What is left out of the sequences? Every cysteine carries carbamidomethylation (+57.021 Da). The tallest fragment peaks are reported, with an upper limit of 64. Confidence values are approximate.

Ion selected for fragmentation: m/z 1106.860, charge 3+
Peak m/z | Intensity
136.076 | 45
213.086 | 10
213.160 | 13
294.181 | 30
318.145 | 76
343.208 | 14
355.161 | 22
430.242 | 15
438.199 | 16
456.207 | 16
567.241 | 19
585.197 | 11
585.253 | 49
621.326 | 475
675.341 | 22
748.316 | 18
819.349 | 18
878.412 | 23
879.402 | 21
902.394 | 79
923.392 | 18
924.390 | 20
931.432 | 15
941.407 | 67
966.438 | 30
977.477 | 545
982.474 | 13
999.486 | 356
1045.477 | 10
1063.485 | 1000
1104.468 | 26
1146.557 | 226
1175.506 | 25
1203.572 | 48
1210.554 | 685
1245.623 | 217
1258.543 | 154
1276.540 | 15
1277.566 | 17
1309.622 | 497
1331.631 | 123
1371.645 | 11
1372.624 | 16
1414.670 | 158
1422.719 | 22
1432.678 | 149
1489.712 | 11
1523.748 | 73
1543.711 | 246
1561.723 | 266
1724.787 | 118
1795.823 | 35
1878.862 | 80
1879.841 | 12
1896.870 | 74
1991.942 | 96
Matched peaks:
- 1063.485: y11
- 1210.554: y12
- 977.477: b9
- 1309.622: y13
- 621.326: b6
- 999.486: y11-64
- 1561.723: b14
- 1543.711: b14-18
- 1146.557: y12-64
- 1245.623: y13-64
- 1414.670: b13-18
- 1432.678: b13
- 1331.631: b12
- 1724.787: b15
- 1991.942: b18-18
- 1878.862: b17-18
- 1896.870: b17
- 1523.748: y15
- 585.253: PEQTE internal
- 1203.572: b11
- 136.076: Imm-Y
- 1795.823: b16
- 294.181: PPV internal
- 966.438: y10
- 878.412: b8
- 675.341: y7
- 355.161: PEQ internal
- 879.402: y9
- 748.316: PEQTEY internal
- 456.207: PEQT internal
- 430.242: y4
- 343.208: y3
- 213.160: IV internal
- 1879.841: b17-17
- 1045.477: y11-18
Possible identities:
  PTEPPVPCVPEQTEYATIVFPSGM(ox)GTSSPAR	35%
  TPEPPVPCVPEQTEYATIVFPSGM(ox)GTSSPAR	35%

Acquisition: The sample material stems from Homo sapiens. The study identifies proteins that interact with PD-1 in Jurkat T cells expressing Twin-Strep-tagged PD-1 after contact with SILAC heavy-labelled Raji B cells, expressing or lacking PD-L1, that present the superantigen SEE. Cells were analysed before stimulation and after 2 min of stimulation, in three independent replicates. Sample details: strain: Jurkat T cells with heavy-labelled Raji B cells; material: PD-1-OST affinity-purified complexes from cell lysate; extract: Strep-Tactin affinity purification. Enzyme used for proteolysis: trypsin. Instrument for these spectra: Orbitrap Fusion Lumos. Processing: isotope clusters collapsed and converted to charge 1; other peaks left as measured.